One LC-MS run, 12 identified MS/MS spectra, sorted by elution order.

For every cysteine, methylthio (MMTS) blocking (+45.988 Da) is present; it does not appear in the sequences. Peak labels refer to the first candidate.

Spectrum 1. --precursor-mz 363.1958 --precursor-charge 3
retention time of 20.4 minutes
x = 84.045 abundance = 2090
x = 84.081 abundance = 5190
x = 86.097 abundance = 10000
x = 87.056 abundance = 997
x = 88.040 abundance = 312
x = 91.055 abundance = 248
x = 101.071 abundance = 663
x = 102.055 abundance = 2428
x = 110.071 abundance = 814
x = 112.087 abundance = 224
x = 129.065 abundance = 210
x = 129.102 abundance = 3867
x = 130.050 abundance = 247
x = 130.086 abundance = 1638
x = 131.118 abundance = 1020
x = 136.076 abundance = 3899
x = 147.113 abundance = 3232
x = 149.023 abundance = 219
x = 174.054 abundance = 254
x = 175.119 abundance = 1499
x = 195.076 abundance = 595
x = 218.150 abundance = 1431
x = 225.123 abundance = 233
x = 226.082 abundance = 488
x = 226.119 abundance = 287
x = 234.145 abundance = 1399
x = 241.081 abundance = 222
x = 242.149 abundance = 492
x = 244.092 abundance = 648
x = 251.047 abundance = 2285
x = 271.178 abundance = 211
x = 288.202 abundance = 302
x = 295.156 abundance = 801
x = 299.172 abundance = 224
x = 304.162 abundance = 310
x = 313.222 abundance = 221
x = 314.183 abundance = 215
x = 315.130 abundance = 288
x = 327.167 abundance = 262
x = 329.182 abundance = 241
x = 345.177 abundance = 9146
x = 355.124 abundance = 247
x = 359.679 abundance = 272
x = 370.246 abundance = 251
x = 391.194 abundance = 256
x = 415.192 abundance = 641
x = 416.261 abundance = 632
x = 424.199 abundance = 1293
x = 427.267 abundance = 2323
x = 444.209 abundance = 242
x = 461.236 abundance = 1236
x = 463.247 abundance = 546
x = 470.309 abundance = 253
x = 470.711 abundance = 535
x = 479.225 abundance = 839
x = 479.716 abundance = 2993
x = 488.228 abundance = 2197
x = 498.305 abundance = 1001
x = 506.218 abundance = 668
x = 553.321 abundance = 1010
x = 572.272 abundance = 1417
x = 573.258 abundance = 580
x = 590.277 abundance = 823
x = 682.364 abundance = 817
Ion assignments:
147.11 y1+ +K
218.15 y2+ +A
461.24 y4+ +NE
590.28 y5+ +E
313.22 b3+ +KAI
370.25 b4+ +G
427.27 b5+ +G
498.31 b6+ +A
129.10 y1-H2O+
130.09 y1-NH3+
329.18 y3-H2O+
444.21 y4-NH3+
572.27 y5-H2O+
573.26 y5-NH3+
470.31 a6+
242.15 int. AIG
299.17 int. AIGG
315.13 int. AEN
84.05 immonium E-H2O
84.08 immonium K-NH3
86.10 immonium L/I
87.06 immonium N
102.06 immonium E
Match: KAIGGAENEAK (almost certain, 99%)
Mods: none | Formula: C45H78N14O17

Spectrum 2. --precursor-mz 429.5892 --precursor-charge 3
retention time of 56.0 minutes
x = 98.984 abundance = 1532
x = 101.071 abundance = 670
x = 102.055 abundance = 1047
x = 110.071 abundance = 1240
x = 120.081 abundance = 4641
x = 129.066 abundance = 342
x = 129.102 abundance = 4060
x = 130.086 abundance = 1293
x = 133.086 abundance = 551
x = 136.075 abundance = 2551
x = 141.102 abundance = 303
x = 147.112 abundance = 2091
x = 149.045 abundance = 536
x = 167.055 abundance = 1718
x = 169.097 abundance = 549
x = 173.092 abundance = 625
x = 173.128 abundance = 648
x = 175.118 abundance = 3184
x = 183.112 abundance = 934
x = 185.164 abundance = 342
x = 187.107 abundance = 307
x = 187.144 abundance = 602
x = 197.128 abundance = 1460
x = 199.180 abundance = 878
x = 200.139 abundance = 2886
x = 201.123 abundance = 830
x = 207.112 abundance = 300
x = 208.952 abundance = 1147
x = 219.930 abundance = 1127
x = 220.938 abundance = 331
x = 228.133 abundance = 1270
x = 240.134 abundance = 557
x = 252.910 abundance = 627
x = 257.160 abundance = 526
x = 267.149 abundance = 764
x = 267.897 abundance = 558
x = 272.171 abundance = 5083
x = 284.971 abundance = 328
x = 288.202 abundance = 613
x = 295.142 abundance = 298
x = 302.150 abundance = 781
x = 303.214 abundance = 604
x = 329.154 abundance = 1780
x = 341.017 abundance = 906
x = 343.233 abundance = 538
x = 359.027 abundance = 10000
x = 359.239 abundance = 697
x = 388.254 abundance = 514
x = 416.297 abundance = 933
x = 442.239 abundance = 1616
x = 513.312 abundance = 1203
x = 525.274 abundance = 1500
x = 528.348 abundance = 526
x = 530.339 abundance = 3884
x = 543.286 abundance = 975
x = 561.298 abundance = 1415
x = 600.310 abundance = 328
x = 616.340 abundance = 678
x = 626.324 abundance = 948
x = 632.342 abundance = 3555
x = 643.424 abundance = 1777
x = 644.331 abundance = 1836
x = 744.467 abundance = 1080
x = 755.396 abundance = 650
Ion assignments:
175.12 y1+ +R
303.21 y2+ +K
416.30 y3+ +L
530.34 y4+ +N
643.42 y5+ +L
744.47 y6+ +T
329.15 b3+ +RGD
442.24 b4+ +L
543.29 b5+ +T
644.33 b6+ +T
200.14 y3-NH3++
513.31 y4-NH3+
257.16 y4-NH3++
525.27 b5-H2O+
626.32 b6-H2O+
616.34 a6+
Match: RGDLTTLNLKR (almost certain, 99%)
Mods: none | Formula: C54H99N19O17

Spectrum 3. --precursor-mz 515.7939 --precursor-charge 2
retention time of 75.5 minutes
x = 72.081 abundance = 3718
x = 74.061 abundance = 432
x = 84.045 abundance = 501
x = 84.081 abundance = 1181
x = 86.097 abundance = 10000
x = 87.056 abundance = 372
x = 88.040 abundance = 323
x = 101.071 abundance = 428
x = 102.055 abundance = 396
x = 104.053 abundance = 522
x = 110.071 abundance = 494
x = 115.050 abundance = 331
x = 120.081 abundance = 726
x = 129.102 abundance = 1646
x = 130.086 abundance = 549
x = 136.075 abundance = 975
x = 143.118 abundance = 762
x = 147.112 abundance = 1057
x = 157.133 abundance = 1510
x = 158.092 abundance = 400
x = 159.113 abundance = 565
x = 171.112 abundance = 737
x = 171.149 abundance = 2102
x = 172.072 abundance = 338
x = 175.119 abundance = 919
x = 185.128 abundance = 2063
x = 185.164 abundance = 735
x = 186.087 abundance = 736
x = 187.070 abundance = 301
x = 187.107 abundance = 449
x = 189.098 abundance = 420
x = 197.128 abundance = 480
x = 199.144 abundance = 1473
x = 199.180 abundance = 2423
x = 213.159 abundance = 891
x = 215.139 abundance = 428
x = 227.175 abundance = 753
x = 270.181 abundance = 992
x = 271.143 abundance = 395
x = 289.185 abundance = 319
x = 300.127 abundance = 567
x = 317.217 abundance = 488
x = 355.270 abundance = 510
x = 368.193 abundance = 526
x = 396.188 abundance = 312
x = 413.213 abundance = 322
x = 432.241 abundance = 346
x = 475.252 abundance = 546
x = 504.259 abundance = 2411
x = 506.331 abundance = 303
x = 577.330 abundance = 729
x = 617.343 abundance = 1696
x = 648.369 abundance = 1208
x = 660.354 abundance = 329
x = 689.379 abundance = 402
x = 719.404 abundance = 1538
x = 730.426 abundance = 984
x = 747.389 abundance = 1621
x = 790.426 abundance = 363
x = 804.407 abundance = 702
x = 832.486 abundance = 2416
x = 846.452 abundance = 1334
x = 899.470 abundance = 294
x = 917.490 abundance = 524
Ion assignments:
147.11 y1+ +K
317.22 y3+ +GI
432.24 y4+ +D
660.35 y6+ +EV
747.39 y7+ +S
846.45 y8+ +V
917.49 y9+ +A
185.13 b2+ +LA
129.10 y1-H2O+
130.09 y1-NH3+
899.47 y9-H2O+
157.13 a2+
72.08 immonium V
84.05 immonium E-H2O
84.08 immonium K-NH3
86.10 immonium L/I
88.04 immonium D
102.06 immonium E
Match: LAVSEVDGIK (almost certain, 99%)
Mods: none | Formula: C45H79N11O16

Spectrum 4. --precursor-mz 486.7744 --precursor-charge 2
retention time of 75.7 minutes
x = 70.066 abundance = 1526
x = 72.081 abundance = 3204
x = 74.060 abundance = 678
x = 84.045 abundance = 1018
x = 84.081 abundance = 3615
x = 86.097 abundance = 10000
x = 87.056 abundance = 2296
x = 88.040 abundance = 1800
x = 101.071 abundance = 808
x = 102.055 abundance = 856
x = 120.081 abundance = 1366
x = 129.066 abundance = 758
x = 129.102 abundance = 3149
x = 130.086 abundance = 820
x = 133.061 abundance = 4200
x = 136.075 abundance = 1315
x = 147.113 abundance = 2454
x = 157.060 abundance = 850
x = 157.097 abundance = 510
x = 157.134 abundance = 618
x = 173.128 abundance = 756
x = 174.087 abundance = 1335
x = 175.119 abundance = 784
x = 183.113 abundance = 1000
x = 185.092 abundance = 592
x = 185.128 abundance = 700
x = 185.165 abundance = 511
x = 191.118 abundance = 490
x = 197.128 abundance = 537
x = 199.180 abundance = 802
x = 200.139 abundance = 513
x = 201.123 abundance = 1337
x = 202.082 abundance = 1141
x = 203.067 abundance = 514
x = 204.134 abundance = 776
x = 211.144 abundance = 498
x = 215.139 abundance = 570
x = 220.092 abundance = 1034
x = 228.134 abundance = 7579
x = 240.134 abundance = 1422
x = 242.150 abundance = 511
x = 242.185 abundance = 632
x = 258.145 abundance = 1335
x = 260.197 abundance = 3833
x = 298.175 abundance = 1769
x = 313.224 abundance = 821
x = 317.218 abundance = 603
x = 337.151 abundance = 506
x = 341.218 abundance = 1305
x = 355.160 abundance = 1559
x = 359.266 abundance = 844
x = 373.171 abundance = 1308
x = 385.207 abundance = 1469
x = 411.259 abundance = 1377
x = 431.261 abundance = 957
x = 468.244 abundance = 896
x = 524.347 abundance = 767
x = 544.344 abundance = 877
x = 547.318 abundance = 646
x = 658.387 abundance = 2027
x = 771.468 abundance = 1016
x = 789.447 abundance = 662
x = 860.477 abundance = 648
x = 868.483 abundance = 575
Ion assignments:
147.11 y1+ +K
204.13 y2+ +G
317.22 y3+ +L
431.26 y4+ +N
544.34 y5+ +L
658.39 y6+ +N
771.47 y7+ +L
202.08 b2+ +NS
129.10 y1-H2O+
130.09 y1-NH3+
87.06 a1+
174.09 a2+
341.22 int. LNL
84.08 immonium K-NH3
86.10 immonium L/I
Match: NSLNLNLGK (highly likely, 90%)
Mods: none | Formula: C41H73N13O14

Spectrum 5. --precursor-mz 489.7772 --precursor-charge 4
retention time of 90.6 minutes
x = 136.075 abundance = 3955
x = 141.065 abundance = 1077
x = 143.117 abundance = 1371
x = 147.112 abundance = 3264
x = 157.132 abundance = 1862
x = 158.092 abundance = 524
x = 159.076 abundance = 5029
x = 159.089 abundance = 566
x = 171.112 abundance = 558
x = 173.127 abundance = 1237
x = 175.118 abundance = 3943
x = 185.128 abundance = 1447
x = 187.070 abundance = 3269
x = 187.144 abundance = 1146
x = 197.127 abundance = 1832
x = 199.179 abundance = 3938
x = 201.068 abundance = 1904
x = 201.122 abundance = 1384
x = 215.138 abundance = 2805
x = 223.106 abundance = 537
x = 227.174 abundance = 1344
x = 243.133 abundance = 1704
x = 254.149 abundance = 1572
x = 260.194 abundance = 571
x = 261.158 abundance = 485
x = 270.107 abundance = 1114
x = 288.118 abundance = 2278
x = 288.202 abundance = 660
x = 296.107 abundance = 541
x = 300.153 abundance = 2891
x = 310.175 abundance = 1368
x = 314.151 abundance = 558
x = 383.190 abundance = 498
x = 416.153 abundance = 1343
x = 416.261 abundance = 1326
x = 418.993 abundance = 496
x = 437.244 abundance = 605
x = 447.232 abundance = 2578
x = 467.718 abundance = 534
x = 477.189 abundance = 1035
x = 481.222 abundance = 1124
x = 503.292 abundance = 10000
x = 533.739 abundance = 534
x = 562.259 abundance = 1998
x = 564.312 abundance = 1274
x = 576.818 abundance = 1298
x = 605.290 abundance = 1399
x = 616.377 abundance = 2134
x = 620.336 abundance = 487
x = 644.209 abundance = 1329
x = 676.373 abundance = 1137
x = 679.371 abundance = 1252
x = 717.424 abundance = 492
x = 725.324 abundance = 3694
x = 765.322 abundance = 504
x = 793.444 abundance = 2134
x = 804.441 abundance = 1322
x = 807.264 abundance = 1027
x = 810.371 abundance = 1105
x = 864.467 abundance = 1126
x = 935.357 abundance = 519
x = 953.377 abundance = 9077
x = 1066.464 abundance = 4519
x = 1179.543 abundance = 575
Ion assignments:
175.12 y1+ +R
288.20 y2+ +L
416.26 y3+ +Q
503.29 y4+ +S
616.38 y5+ +I
717.42 y6+ +T
576.82 b10++
620.34 b11++ +S
158.09 y1-NH3+
Match: LKDNRPLLSDSTISQLR (highly likely, 90%)
Mods: none | Formula: C83H146N26O28

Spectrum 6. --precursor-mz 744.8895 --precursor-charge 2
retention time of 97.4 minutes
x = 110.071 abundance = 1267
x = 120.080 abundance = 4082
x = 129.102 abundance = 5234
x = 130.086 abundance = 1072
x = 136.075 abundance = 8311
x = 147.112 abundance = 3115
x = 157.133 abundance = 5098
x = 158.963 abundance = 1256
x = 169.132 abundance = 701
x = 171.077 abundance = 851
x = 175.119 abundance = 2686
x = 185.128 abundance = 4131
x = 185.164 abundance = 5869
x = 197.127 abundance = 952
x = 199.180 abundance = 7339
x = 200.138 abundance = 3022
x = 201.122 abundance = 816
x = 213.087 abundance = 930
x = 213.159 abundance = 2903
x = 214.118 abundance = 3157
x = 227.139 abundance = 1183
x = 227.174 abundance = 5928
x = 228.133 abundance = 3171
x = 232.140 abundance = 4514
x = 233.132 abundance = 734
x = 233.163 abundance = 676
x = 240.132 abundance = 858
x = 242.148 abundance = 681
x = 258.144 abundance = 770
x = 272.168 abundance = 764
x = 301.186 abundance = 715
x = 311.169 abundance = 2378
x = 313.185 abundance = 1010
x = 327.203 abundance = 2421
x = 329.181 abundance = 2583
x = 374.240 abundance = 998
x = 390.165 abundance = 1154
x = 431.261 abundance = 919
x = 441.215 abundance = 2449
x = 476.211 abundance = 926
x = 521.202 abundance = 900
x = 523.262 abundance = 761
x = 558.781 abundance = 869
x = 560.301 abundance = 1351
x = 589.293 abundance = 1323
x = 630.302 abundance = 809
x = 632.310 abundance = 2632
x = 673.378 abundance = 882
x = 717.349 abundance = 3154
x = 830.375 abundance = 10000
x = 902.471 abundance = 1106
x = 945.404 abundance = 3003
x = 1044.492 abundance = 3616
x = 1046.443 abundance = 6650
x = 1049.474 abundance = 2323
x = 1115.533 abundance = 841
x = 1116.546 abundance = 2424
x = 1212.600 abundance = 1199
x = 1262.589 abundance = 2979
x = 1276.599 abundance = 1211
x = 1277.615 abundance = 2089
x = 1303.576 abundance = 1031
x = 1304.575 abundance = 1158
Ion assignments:
147.11 y1+ +K
374.24 y3+ +NI
431.26 y4+ +G
560.30 y5+ +E
673.38 y6+ +I
1049.47 y9+ +DNM[+15.9949]
1276.60 y11+ +NL
213.16 b2+ +VI
327.20 b3+ +N
1115.53 b10+
129.10 y1-H2O+
130.09 y1-NH3+
630.30 y11-NH3++
185.16 a2+
Match: VINLDNM[+15.9949]IEGNIK (almost certain, 99%)
Mods: oxidation on M7 | Formula: C63H109N17O22S

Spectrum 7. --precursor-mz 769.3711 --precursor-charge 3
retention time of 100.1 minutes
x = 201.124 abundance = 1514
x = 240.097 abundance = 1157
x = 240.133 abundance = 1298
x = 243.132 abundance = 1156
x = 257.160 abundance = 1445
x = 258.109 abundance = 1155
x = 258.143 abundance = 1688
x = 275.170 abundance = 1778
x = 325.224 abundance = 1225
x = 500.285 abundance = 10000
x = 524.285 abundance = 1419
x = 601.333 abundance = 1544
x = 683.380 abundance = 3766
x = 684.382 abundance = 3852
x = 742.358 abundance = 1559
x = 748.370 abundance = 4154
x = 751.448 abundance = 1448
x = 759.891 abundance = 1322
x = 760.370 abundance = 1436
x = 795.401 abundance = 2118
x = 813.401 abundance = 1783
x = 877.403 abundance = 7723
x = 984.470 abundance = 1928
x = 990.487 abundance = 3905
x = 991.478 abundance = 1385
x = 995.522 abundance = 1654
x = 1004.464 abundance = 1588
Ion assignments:
275.17 y2+ +QK
500.29 y4+ +PQ
601.33 y5+ +T
748.37 y6+ +M[+15.9949]
877.40 y7+ +E
990.49 y8+ +I
984.47 b8+
257.16 y2-H2O+
258.14 y2-NH3+
240.10 int. EQ-H2O
243.13 int. IE
258.11 int. EQ
Match: IKDYTFSEQGFIEM[+15.9949]TPQQK (highly likely, 90%)
Mods: oxidation on M14 | Formula: C103H156N24O34S

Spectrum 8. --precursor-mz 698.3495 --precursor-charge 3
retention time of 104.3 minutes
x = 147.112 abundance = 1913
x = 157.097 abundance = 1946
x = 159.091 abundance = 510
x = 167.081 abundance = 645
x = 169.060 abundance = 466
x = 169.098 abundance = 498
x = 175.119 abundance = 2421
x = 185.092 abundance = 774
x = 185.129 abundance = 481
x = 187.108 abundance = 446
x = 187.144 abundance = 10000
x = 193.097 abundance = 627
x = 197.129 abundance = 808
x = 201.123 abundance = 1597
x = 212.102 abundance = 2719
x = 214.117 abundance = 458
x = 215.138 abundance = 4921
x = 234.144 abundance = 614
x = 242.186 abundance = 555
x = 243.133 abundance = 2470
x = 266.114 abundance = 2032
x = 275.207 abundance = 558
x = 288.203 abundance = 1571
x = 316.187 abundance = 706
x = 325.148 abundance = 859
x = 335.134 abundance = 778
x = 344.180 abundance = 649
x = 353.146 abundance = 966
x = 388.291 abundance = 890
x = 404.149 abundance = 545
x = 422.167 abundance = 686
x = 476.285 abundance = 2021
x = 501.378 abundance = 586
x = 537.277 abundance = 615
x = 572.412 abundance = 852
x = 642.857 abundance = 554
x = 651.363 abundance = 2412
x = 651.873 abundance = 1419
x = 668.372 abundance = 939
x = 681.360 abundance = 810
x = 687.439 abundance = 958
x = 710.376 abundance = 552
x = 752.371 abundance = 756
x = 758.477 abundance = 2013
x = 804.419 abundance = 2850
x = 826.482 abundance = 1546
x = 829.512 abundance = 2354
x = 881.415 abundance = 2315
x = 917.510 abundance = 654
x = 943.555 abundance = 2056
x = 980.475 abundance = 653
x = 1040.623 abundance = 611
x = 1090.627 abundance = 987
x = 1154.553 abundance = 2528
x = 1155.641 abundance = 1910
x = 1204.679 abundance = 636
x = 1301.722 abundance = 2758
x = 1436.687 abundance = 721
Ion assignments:
147.11 y1+ +K
275.21 y2+ +K
388.29 y3+ +L
501.38 y4+ +I
572.41 y5+ +A
687.44 y6+ +D
758.48 y7+ +A
829.51 y8+ +A
943.56 y9+ +N
1090.63 y10+ +F
1301.72 y12+ +PN
651.36 y12++
642.86 y12-NH3++
169.06 b2-H2O+
266.11 b3-H2O+
353.15 b4-H2O+
335.13 int. GYN
422.17 int. SGYN
Match: EGPSSGYNPNFNAADAILKK (almost certain, 99%)
Mods: none | Formula: C92H141N25O31

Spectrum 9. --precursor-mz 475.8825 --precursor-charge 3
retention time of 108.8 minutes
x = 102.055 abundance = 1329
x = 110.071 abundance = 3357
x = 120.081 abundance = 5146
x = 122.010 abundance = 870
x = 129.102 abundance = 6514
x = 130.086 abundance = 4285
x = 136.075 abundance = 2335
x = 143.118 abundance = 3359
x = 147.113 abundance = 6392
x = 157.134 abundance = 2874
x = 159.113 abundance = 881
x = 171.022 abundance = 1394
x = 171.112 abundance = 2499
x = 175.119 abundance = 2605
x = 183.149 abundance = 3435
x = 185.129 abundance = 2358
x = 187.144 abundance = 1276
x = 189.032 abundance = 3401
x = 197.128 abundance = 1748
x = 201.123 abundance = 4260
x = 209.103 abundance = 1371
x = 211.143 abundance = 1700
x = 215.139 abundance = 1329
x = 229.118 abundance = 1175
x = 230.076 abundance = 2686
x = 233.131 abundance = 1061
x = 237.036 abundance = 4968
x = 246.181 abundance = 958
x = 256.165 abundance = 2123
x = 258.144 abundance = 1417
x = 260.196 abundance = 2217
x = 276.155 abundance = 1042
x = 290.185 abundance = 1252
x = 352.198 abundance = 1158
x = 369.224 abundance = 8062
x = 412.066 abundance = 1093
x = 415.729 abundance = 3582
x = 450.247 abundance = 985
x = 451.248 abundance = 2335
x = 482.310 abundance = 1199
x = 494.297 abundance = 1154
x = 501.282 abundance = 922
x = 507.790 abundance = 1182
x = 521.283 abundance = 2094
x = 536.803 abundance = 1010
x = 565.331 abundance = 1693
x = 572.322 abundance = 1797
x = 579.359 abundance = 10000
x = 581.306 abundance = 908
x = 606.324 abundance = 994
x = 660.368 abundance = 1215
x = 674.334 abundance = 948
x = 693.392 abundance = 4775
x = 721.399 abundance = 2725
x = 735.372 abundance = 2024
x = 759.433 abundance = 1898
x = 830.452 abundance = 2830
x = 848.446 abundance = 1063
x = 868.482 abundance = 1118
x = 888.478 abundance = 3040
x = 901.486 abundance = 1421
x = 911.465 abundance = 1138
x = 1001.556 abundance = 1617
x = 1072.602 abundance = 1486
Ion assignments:
147.11 y1+ +K
260.20 y2+ +L
494.30 y4+ +SF
565.33 y5+ +A
693.39 y7+ +GA
830.45 y8+ +H
415.73 y8++
901.49 y9+ +A
451.25 y9++
507.79 y10++ +I
581.31 y11++ +M[+15.9949]
412.07 b3+ +DCM[+15.9949]
129.10 y1-H2O+
130.09 y1-NH3+
237.04 a2+
110.07 immonium H
120.08 immonium F
Match: DCM[+15.9949]IAHGAASFLK (almost certain, 99%)
Mods: oxidation on M3 | Formula: C60H96N16O18S3
Likely also present: SKYNIELPLPPR (3+, m/z 476.27): y1+ 175.12, y3+ 369.22, y4+ 482.31, y5+ 579.36, b5+ 606.32, b7+ 848.45

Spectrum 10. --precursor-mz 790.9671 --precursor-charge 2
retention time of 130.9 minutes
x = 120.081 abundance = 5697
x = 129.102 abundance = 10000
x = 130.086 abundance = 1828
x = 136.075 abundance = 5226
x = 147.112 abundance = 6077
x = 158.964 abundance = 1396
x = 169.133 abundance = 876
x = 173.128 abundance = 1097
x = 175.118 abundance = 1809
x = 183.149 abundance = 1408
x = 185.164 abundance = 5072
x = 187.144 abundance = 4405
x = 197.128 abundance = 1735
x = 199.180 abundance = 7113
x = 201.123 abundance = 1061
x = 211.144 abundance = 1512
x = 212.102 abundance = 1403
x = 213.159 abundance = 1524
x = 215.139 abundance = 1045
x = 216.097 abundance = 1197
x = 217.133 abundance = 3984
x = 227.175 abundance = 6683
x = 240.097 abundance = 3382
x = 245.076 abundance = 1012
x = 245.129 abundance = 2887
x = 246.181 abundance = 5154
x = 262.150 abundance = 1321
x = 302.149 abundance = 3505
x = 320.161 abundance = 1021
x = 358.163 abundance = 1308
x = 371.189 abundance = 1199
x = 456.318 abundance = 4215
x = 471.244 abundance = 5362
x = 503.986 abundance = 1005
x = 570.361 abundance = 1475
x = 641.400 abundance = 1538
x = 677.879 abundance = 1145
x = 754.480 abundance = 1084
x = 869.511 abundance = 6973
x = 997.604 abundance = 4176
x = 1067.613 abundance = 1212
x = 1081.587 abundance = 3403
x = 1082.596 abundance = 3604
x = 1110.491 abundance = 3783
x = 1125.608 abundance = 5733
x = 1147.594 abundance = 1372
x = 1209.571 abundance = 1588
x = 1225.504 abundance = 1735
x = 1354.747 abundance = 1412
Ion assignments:
147.11 y1+ +K
246.18 y2+ +V
456.32 y4+ +PI
570.36 y5+ +N
641.40 y6+ +A
754.48 y7+ +L
869.51 y8+ +D
997.60 y9+ +K
1354.75 y12+ +EDL
677.88 y12++
227.18 b2+ +LL
471.24 b4+ +ED
1125.61 b10+
129.10 y1-H2O+
130.09 y1-NH3+
199.18 a2+
183.15 int. PI-CO
185.16 int. IV-CO
211.14 int. PI
212.10 int. NP
213.16 int. IV
245.08 int. ED
Match: LLEDLKDLANPIVK (almost certain, 99%)
Mods: none | Formula: C72H125N17O22

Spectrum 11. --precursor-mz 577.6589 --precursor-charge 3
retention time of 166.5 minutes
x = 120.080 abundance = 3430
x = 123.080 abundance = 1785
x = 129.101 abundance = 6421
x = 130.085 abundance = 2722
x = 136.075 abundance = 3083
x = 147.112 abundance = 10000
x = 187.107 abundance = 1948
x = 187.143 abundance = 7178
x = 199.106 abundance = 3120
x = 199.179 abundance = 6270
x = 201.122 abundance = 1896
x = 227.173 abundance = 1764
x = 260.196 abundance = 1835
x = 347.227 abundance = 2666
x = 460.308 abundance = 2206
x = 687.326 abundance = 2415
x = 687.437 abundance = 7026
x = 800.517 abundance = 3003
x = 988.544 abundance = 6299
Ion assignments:
147.11 y1+ +K
260.20 y2+ +L
347.23 y3+ +S
460.31 y4+ +I
687.44 y6+ +NL
800.52 y7+ +L
201.12 b2+ +IS
687.33 b6+
129.10 y1-H2O+
130.09 y1-NH3+
199.18 int. LL-CO
227.17 int. LL
Match: ISDEELMLLNLISLK (almost certain, 99%)
Mods: none | Formula: C77H135N17O25S

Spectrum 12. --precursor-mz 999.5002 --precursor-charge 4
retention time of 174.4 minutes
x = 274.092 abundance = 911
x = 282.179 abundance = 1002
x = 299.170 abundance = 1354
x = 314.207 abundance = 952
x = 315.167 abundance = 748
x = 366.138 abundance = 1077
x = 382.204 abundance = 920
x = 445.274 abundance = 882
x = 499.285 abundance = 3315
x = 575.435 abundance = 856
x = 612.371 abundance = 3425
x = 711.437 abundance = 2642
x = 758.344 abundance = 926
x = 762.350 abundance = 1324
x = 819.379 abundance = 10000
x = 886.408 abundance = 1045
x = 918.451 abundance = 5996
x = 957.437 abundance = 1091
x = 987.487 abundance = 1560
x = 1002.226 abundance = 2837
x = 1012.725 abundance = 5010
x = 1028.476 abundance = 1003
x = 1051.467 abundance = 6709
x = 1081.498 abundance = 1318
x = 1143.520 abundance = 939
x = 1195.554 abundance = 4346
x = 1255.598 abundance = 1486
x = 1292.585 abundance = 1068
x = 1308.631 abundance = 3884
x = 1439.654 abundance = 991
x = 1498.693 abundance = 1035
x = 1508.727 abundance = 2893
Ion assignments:
445.27 y4+
762.35 y7+ +SDD
819.38 y8+ +G
918.45 y9+ +V
1081.50 y10+ +Y
1195.55 y11+ +N
1308.63 y12+ +L
1508.73 y14+ +SL
299.17 b3+ +VAQ
499.29 b5+ +SL
612.37 b6+ +I
711.44 b7+ +V
315.17 y3-NH3+
314.21 int. SLI
Match: VAQSLIVPTNTGNM[+15.9949]YTASVYAAFASLLNYVGSDDLQGK (highly likely, 90%)
Mods: oxidation on M14 | Formula: C177H276N44O59S

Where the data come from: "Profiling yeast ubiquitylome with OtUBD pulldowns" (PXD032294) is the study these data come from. The specimen is from Saccharomyces cerevisiae. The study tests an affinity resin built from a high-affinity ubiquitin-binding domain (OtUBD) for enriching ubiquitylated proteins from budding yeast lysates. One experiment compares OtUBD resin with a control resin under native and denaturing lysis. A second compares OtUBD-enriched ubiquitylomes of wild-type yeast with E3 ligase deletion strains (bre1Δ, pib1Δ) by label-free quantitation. Recorded for this sample: material: whole cell lysate, affinity pulldown eluate; medium: YPD; time: mid-exponential phase. Proteins were digested with trypsin. Mass spectrometer used: Q Exactive.